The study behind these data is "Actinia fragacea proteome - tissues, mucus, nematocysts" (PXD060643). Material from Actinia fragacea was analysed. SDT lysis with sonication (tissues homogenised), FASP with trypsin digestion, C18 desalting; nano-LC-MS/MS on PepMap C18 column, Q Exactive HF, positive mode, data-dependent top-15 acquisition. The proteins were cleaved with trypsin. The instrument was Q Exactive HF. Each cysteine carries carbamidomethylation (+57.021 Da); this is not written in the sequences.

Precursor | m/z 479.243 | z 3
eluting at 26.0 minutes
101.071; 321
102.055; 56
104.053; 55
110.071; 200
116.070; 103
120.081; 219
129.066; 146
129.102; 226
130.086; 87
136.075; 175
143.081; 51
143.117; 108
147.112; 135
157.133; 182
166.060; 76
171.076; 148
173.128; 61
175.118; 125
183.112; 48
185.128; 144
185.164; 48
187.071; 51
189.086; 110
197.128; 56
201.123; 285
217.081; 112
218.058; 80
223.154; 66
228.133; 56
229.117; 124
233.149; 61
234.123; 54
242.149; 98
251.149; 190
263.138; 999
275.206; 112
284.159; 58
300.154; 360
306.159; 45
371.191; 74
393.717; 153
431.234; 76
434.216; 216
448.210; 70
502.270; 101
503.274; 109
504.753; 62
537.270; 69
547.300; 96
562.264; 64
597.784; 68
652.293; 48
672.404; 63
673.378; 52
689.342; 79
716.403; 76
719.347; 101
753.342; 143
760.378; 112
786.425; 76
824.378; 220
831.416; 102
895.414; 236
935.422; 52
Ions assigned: no assignments
Putative IDs: not identified